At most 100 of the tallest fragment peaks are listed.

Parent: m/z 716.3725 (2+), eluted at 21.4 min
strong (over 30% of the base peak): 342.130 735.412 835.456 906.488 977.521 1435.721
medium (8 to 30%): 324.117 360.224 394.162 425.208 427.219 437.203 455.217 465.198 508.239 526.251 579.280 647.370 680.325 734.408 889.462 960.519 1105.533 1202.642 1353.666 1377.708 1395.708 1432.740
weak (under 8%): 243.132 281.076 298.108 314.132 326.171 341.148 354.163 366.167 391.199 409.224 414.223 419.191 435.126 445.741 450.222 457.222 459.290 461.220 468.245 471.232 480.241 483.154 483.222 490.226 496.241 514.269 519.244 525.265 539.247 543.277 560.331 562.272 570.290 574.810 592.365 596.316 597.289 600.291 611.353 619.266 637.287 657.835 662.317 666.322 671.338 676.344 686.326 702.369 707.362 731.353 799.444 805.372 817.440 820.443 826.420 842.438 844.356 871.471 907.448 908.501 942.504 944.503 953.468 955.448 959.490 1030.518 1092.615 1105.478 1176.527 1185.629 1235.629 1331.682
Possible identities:
#1 TQ(-nh3)EIAATSSTVNVK 60%
Peak assignments: EI internal (243.132) | a3 (314.132) | b3-H2O (324.117) | b3 (342.130) | Q(-nh3)EI internal (354.163) | y3 (360.224) | y8-H2O++ (409.224) | a4 (427.219) | b4-H2O (437.203) | b4 (455.217) | y4 (459.290) | b5-H2O (508.239) | b5 (526.251) | y5 (560.331) | b6-H2O (579.280) | b6 (597.289) | y6 (647.370) | b7-H2O (680.325) | prec-H2O++ (707.362) | y7 (734.408) | y8-H2O (817.440) | y8 (835.456) | y9-NH3 (889.462) | y9 (906.488) | b10-H2O (955.448) | y10 (977.521) | y12-NH3 (1202.642)

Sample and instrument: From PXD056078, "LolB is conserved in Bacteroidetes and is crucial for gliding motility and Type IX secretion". The sample analysed here came from Flavobacterium johnsoniae. Proteins were digested with trypsin. Data acquired on timsTOF Pro.